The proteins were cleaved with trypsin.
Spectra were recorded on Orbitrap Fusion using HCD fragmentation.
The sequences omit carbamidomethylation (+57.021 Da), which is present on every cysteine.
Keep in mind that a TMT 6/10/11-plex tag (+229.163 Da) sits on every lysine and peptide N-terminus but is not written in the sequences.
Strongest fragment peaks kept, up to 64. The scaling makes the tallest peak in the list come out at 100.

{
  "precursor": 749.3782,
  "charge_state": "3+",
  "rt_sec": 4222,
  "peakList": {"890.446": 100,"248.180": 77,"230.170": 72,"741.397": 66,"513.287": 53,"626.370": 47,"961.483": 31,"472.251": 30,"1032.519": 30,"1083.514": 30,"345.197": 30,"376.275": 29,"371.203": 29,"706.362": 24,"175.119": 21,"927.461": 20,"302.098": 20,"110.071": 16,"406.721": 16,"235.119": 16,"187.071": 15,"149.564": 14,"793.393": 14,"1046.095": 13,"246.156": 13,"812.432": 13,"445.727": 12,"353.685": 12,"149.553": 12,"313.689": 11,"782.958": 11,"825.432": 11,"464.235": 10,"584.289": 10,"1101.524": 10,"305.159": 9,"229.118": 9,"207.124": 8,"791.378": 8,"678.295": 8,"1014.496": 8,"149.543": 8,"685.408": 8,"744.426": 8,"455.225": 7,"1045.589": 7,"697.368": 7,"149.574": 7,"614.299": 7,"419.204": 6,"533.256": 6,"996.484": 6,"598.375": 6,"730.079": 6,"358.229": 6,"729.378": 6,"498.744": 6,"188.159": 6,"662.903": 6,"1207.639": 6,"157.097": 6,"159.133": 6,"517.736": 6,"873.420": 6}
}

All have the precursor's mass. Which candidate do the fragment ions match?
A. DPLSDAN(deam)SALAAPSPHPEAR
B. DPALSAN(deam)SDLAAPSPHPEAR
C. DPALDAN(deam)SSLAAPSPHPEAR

C - DPALDAN(deam)SSLAAPSPHPEAR. Ion matches (b and y): 13 for A, 15 for B and 19 for C.

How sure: 99%
Annotated peaks: y1 +R at 175.119 | y2 +A at 246.156 | y4 +PE at 472.251 | y5(2+) +H at 305.159 | y6 +P at 706.362 | y6(2+) at 353.685 | y7 +S at 793.393 | y8 +P at 890.446 | y8(2+) at 445.727 | y9 +A at 961.483 | y10 +A at 1032.519 | b1 +D at 345.197 | b3 +PA at 513.287 | b4 +L at 626.370 | b5 +D at 741.397 | b6 +A at 812.432 | b7 +N(deam) at 927.461 | b8 +S at 1014.496 | b9 +S at 1101.524 | y4-17 at 455.225 | y8-17 at 873.420 | b8-18 at 996.484 | b9-18 at 1083.514 | a4 at 598.375 | int. DA at 187.071 | int. PH-28 at 207.124 | int. LD at 229.118 | int. PH at 235.119 | int. DAN(deam) at 302.098 | int. PSPH at 419.204 | imm. H at 110.071 | tag ion at 230.170